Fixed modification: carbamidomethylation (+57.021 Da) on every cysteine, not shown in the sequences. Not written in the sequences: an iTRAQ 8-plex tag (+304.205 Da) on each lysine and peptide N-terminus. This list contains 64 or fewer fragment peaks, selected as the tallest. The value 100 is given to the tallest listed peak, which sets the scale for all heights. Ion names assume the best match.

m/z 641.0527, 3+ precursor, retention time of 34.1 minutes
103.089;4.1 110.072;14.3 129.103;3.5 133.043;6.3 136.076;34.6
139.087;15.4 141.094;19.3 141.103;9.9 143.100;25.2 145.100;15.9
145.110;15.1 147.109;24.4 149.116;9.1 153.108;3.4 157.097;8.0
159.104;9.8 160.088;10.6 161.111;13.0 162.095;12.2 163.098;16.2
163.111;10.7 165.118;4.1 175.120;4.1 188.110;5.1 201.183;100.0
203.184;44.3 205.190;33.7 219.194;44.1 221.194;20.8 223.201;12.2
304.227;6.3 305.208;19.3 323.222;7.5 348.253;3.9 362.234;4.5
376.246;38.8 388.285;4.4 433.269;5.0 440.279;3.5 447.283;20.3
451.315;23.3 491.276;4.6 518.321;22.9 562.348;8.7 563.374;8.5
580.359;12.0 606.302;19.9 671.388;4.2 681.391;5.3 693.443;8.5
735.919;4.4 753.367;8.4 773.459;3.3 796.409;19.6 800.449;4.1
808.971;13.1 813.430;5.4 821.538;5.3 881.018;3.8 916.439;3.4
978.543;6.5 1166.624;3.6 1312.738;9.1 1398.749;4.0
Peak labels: 136.076: imm(Y) | 348.253: a1 | 376.246: b1 | 447.283: b2 | 451.315: y1 | 518.321: b3 | 562.348: y2-H2O | 563.374: y4²⁺ | 580.359: y2 | 671.388: b7²⁺ | 681.391: b4 | 693.443: y3 | 735.919: b8²⁺ | 773.459: y8²⁺ | 796.409: b5
Likeliest peptide: AAAYDKLEK
Conf.: 0.99
Chemical formula: C66[13C]21H145N20[15N]3O24
Calculated mass: 1920.1448 Da
Precursor mass error: -4.5 ppm
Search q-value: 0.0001
From protein: Myosin-11 (MYH11, P35749)
Residues the ladder does not order: none

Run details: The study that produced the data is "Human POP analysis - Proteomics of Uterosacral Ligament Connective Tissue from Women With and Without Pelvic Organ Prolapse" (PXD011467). In terms of species, the sample is from Homo sapiens. The sample: material: uterosacral ligament connective tissue. Cleavage enzyme: trypsin. Spectrometer: Q Exactive.